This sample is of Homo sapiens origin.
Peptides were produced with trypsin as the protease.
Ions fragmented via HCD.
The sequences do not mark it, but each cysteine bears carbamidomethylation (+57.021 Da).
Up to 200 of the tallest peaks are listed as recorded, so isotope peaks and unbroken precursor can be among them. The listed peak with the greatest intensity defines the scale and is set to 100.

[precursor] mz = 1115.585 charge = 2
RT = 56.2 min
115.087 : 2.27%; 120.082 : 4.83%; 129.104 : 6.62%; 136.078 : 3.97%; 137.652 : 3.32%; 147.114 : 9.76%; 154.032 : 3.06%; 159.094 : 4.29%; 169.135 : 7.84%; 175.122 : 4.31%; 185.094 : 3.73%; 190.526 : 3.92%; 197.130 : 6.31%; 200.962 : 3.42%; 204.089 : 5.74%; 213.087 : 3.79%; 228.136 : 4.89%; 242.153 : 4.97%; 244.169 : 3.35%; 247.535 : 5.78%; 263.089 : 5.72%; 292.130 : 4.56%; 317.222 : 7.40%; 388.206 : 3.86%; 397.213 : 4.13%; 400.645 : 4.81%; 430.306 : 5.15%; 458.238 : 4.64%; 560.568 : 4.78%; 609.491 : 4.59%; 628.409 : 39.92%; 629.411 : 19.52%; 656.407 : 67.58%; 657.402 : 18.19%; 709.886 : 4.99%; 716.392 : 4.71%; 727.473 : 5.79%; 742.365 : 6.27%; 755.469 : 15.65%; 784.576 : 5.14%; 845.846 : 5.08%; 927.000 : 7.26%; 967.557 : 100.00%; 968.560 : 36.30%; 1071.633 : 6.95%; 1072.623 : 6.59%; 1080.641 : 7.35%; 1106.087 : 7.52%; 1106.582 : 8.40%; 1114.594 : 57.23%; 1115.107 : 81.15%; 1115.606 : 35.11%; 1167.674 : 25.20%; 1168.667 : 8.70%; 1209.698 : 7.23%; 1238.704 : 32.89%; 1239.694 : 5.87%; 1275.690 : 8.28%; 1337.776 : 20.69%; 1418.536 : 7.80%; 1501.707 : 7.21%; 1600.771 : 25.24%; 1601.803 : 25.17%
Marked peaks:
* 147.114 = y1
* 656.407 = y6
* 755.469 = y7
* 967.557 = y9
* 1080.641 = y10
* 1167.674 = y11
* 1238.704 = y12
* 1337.776 = y13
* 242.153 = b3
* 129.104 = y1-H2O
* 169.135 = VP-CO internal
* 185.094 = PD-CO internal
* 197.130 = VP internal
* 213.087 = PD internal
* 397.213 = PADL internal
* 136.078 = Imm-Y
* 968.560 = y9 13C
* 1168.667 = y11 13C
Putative peptide: GAIETYQ(deam)EVASLPDVPADLLK - likely, 70%; GAIETYQEVASLPDVPADLLK via the M+1 peak - unlikely, 20%
The 1 Da shift has two readings: isotope or deamidation.
From protein: Aspartyl/asparaginyl beta-hydroxylase (ASPH, Q12797); Protein's organism: Homo sapiens